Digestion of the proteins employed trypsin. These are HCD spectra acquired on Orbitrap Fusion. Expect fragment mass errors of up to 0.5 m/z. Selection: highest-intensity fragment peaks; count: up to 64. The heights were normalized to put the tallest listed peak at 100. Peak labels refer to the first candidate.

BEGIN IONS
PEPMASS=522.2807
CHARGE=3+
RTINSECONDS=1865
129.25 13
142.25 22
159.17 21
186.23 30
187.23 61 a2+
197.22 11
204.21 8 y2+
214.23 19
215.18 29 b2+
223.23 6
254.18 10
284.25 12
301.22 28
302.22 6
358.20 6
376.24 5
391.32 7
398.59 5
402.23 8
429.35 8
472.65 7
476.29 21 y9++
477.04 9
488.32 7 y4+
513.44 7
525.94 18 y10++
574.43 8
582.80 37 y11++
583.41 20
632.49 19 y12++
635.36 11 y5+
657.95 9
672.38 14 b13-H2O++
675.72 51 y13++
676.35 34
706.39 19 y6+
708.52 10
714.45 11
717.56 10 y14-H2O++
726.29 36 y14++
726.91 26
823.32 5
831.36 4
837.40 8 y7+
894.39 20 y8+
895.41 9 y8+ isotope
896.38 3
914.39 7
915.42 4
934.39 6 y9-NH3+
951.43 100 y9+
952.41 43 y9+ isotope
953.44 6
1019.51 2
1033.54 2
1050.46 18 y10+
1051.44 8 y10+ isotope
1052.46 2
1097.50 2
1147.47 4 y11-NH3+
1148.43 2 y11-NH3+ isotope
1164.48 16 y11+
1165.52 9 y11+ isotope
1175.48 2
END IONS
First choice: ITSVNVGGMAFRQGK
Probability: 99%
Mods: none | Chemical formula: C67H113N21O20S | Mass error: +0.7 ppm | Share of listed intensity explained: 60% | Measured neutral mass: 1563.820 Da | Order taken from the database: R12-Q13, G14-K15